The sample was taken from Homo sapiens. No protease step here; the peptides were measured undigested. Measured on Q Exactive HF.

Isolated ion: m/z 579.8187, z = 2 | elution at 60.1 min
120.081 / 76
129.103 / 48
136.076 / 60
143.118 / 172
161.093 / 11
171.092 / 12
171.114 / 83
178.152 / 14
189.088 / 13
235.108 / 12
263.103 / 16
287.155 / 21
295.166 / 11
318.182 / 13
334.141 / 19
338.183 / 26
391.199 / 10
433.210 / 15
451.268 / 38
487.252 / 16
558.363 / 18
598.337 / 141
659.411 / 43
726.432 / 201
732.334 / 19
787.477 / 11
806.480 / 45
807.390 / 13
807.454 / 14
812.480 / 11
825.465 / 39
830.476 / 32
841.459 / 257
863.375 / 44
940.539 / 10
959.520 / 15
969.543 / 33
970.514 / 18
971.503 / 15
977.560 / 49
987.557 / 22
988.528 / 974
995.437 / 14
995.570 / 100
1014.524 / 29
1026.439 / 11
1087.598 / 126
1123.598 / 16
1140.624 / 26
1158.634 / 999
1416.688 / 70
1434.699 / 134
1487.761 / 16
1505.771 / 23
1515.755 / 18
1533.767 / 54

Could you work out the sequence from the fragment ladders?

The neutral mass of the precursor (m/z 579.8187, 2+) is 1157.623 Da.

y ladder from the C-terminus, baseline water + proton = 19.018:
y2 338.183: +319.165 = a gap (could be R + Y, in either order)
y3 451.268: +113.085 = L/I
y4 598.337: +147.069 = F
y5 726.432: +128.095 = K
y6 841.459: +115.027 = D
y7 988.528: +147.069 = F
y8 1087.598: +99.070 = V
Step from the last y ion to MH+: 71.03 = A

b ladder, read from the N-terminal end, beginning with a proton (1.007):
b2 171.114: +170.107 = a gap (could be A + V, or G + L/I, in either order)
b3 318.182: +147.068 = F
b4 433.210: +115.028 = D
b? 977.560: +544.350 = an unread stretch
From the end of the b ladder to the whole peptide (MH+, less water): 163.06 = Y

b 977.560 plus y 338.183 differs from the neutral mass plus two protons by 156.11 = R

The matched peptide reads AVFDKFIRY and has a calculated mass of 1157.623 Da. The ladders do not distinguish L from I.

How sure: 99%
Fragment matches: 338.183 y2; 451.268 y3; 598.337 y4; 726.432 y5; 841.459 y6; 988.528 y7; 1087.598 y8; 171.114 b2; 318.182 b3; 433.210 b4; 977.560 b8; 970.514 y7-H2O; 971.503 y7-NH3; 143.118 a2; 1158.634 parent; 235.108 int FD-CO; 263.103 int FD; 391.199 int FDK; 120.081 imm F; 136.076 imm Y
Likely also present: STYFTGILQK/2 at m/z 579.31, with 189.088 b2; 558.363 y5; 659.411 y6; 806.480 y7; 969.543 y8